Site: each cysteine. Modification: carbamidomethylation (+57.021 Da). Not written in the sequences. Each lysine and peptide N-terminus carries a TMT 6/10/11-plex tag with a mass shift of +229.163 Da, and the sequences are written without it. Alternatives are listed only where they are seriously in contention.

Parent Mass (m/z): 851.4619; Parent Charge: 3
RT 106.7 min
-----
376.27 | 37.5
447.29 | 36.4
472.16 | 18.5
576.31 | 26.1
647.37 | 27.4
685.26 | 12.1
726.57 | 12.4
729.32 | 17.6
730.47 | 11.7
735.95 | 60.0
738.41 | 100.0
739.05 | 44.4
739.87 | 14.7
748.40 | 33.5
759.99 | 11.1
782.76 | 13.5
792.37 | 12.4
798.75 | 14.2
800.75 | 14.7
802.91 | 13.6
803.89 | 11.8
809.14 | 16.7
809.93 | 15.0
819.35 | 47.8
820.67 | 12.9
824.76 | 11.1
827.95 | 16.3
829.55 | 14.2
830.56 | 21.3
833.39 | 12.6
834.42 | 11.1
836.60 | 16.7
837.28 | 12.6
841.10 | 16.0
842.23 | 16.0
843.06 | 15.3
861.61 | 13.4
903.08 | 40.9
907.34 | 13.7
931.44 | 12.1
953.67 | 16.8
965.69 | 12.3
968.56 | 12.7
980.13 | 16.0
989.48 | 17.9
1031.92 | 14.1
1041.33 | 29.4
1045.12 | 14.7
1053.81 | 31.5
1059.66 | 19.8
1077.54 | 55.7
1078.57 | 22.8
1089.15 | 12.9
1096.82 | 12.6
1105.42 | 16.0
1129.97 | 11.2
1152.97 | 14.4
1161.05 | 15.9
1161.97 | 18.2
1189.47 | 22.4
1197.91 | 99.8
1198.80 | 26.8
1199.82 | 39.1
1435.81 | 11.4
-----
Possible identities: {"IEMEETDKEQLTAEAK": "confident"}
PTMs: only the fixed ones
Share of listed intensity explained: 39%
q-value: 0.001
Organism: Homo sapiens
Measured neutral mass: 2551.364 Da
Order not shown by the fragments: M3-D7, K8-Q10
Peak labels:
- y9++, 738.41
- b7, 1077.54
- b11++, 903.08
- y1, 376.27
- y2, 447.29
- y5, 748.40
- b14++, 1053.81
- y14++, 1041.33
- y4, 647.37
- y3, 576.31
- b7 13C, 1078.57
- b2, 472.16
- y7 or b13++, 989.48
- b12++, 953.67
- b13-H2O++, 980.13
- y15++, 1105.42
- y6, 861.61
- b15++, 1089.15
- a5, 833.39

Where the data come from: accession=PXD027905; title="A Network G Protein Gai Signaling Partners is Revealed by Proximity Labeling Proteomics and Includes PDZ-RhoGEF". Organism(s): Homo sapiens. Proteolysis was carried out with trypsin. Instrument used: Orbitrap Fusion. Fragmentation used: CID. Fragment masses are of low resolution, good to about 0.5 m/z.